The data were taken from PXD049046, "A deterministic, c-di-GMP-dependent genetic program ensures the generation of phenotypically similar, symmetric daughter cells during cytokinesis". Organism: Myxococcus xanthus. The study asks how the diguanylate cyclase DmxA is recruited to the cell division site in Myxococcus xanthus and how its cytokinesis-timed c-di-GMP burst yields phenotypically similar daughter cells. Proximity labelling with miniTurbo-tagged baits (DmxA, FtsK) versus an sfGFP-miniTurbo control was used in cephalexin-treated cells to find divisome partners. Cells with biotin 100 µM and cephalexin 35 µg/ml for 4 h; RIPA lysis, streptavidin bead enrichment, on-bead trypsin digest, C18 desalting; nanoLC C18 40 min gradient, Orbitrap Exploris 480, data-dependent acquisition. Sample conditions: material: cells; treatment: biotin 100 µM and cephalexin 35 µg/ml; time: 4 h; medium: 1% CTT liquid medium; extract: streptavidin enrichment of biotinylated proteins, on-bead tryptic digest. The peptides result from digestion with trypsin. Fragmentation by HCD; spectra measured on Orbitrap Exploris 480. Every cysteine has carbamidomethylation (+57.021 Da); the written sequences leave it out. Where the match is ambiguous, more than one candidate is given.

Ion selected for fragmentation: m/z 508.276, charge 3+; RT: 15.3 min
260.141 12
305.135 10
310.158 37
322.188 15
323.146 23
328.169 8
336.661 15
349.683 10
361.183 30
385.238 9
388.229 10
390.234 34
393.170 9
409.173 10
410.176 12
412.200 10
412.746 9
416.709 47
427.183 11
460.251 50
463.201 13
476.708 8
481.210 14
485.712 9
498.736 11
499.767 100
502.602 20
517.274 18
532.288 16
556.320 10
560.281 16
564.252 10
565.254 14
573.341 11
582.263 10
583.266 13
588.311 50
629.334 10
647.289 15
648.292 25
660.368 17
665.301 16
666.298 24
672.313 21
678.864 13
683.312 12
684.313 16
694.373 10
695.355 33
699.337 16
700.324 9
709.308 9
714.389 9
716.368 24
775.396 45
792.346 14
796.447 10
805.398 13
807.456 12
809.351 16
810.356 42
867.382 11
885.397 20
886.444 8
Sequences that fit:
1) K[Biotin]GPKGLQAENVR (85%)
Modified residues: biotinylation on K1
Molecular formula: C65H111N21O19S
Calculated mass: 1521.8086 Da
Share of listed intensity explained: 16%
Measured neutral mass: 1521.806 Da
Residues whose order the peaks leave open: K1-G2, P3-G5, N10-R12
Annotation: y5 = 588.31; y6 = 716.37; prec-NH3+++ = 502.60; y4 = 517.27; y6-NH3 = 699.34; b6 = 807.46; y6-H2O++ = 349.68; b5 = 694.37; y10++ = 556.32; y3 = 388.23; b2 = 412.20